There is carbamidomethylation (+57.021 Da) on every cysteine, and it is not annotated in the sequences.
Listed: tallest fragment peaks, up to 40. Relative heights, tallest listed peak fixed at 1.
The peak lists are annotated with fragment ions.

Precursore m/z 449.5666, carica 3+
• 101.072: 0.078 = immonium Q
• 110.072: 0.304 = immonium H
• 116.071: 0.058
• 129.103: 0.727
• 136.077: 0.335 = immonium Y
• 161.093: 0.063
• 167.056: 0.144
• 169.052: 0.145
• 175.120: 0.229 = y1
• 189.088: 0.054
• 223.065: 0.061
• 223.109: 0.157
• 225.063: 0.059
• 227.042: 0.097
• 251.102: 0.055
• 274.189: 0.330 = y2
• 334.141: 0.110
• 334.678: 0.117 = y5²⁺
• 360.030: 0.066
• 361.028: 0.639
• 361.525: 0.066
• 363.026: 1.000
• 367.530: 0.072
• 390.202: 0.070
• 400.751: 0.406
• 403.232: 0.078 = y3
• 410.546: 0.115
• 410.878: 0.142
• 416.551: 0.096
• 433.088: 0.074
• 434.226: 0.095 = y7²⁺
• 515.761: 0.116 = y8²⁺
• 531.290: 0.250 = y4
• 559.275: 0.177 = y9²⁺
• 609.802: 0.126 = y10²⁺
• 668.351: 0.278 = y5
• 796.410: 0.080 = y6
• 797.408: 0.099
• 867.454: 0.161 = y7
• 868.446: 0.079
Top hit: KTSYAQHQQ[Deamidated]VR - fairly confident, 95%
Formula: C57H91N19O19
Share of listed intensity explained: 37%
Cleavages seen: 10 of 10
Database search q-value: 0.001

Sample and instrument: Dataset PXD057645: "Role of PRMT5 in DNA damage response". Origin (species): Homo sapiens. Digestion was done with trypsin. Mass spectrometer Orbitrap Exploris 240, fragmentation HCD.